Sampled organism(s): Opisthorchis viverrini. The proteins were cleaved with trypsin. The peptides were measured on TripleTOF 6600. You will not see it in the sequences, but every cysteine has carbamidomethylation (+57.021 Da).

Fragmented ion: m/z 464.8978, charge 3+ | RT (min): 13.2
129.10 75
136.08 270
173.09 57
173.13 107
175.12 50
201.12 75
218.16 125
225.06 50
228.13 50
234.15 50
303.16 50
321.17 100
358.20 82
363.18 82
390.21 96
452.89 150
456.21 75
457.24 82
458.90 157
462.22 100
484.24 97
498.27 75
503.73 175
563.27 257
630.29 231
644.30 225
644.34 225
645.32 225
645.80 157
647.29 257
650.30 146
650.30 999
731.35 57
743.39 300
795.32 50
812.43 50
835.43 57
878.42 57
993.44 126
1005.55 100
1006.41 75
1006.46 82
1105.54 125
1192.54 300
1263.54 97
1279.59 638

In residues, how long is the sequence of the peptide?
Residue count: 13.

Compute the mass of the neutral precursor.
Taking the proton mass 1.00728 off the m/z and then multiplying by 3 gives 1391.672 Da.

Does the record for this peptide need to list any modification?
The answer is no.

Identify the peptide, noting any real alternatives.
#1 LSAKDEVSTDEAK [99%]

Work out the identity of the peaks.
{"y1-H2O": 129.10, "a2": 173.13, "b2": 201.12, "b9-H2O 2+": 457.24, "p-H2O 3+": 458.90, "y4": 462.22, "y5": 563.27, "b6": 644.34, "y6": 650.30, "y7-H2O": 731.35, "b7": 743.39, "b8-H2O": 812.43, "y8": 878.42, "y9": 993.44, "y12": 1279.59}

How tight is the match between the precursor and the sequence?
Computed m/z 464.8999, giving -4.6 ppm error.